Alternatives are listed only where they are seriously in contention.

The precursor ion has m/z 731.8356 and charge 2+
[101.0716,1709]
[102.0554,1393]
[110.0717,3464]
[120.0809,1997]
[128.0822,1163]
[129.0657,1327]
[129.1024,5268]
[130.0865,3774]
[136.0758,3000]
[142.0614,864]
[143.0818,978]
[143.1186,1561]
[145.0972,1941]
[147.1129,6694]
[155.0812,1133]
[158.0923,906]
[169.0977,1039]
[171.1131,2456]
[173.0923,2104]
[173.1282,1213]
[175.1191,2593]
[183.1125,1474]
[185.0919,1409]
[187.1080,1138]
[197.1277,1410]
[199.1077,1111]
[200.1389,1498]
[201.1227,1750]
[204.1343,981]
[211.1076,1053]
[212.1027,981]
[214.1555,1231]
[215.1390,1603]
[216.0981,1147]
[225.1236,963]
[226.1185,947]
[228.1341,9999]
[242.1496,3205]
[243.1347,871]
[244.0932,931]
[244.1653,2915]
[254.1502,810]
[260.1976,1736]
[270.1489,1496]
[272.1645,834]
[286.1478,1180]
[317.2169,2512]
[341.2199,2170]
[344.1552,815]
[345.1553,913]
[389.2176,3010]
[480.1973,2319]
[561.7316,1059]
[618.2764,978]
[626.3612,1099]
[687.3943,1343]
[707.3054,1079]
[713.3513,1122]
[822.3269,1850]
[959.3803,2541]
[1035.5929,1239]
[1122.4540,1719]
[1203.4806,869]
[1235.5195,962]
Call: INIYHDC[Carbamidomethyl]DDGIK (0.95)
Modifications: carbamidomethylation on C7; Elemental formula: C62H95N17O22S; Theoretical neutral mass: 1461.6558 Da; Precursor mass error: +0.6 ppm; Intensity explained: 51%; Observed mass: 1461.657 Da; Stretches of unproven order: I1-N2, C7-D9
Marked peaks:
  147.1129 y1
  260.1976 y2
  317.2169 y3
  707.3054 y6
  822.3269 y7
  959.3803 y8
  480.1973 y8++
  1122.4540 y9
  561.7316 y9++
  1235.5195 y10
  618.2764 y10++
  228.1341 b2
  341.2199 b3
  1203.4806 b10
  129.1024 y1-H2O
  130.0865 y1-NH3
  345.1553 y6-H2O++
  211.1076 b2-NH3
  200.1389 a2
  143.1186 internal GI-CO
  171.1131 internal GI
  110.0717 Imm-H
  136.0758 Imm-Y

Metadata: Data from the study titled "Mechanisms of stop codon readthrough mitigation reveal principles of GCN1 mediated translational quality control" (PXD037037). Organisms in this study: Caenorhabditis elegans and Homo sapiens. The proteins were cleaved with trypsin. Run on Q Exactive HF, fragmented with HCD.